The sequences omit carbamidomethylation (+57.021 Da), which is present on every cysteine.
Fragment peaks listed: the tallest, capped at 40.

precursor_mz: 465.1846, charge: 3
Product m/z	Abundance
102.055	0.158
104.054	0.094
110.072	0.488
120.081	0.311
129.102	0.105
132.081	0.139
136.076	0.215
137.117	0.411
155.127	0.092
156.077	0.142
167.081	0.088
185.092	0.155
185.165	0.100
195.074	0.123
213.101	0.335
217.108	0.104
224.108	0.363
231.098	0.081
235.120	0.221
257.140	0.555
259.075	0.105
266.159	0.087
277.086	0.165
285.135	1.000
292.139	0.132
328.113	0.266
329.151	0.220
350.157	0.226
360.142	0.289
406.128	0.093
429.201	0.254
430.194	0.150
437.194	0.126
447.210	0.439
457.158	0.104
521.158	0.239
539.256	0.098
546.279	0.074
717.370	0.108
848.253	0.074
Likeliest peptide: M[+15.9949]EEDPDDVPHGH (prob. 99%)
Modifications: oxidation on M1
Protein match: N-alpha-acetyltransferase 10 (NAA10, P41227)
Order taken from the database: M1-E2, P5-D7
Fragment annotation: 102.055 = imm(E), 104.054 = imm(M), 110.072 = imm(H), 156.077 = y1, 213.101 = y2, 224.108 = y4²⁺, 259.075 = b2-H2O, 277.086 = b2, 292.139 = int. PHG, 328.113 = int. DPD, 350.157 = y3, 406.128 = b3, 429.201 = y4-H2O, 437.194 = y8²⁺, 447.210 = y4, 457.158 = b4-CH4SO, 521.158 = b4, 546.279 = y5, 848.253 = b7

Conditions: The sample is from Homo sapiens. The fragmentation method was HCD.